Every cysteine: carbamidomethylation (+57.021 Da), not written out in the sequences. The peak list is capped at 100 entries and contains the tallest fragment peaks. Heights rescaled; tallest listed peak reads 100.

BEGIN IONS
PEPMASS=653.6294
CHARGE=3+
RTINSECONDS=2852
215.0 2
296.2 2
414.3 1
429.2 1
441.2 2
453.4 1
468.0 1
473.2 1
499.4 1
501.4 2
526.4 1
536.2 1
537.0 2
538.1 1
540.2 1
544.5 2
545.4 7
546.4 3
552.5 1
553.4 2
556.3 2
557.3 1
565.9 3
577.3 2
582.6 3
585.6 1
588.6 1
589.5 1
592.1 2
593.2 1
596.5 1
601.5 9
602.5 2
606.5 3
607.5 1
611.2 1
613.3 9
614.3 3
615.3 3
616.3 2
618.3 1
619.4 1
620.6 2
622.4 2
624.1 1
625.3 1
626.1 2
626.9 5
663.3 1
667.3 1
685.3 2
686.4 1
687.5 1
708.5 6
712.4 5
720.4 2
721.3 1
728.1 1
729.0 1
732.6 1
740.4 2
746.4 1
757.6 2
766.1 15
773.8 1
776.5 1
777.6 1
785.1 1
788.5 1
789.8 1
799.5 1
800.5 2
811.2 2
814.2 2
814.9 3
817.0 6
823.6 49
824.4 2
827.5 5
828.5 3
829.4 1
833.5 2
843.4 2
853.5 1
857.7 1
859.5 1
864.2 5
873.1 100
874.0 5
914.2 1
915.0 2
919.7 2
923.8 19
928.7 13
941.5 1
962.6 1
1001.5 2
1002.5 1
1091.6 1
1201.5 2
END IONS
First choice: LTVDDDVAEGTMVGDHT[+27.9949]R
Estimated confidence: 85%
Close rivals: something else (15%)
PTMs: formylation on T17 | Molecular formula: C79H127N23O33S | Calculated mass: 1957.8687 Da | Precursor error: -1.2 ppm | Bonds covered: 12 of 17 | Observed mass: 1957.866 Da
Matched peaks: b2 215.0, y9^2 501.4, y4 556.3, y10^2 565.9, y11^2 601.5, y5 613.3, y5+i 614.3, b12-18^2 615.3, y13^2 708.5, y6 712.4, y14^2 766.1, y15^2 823.6, y7 843.4, y16^2 873.1, y17^2 923.8, y9 1001.5, y9+i 1002.5

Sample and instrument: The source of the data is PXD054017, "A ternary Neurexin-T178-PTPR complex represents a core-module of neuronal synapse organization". The study covers Mus musculus and Rattus norvegicus. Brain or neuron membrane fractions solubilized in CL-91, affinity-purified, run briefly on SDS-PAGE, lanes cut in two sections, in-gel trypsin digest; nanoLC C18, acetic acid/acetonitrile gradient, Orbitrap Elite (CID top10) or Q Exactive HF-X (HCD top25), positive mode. Sample details: material: brain membrane fraction; treatment: affinity purification with anti-NRX3; method: Orbitrap Elite, CID top10. Protease: trypsin. The fragment scans are low resolution (about ±0.5 m/z).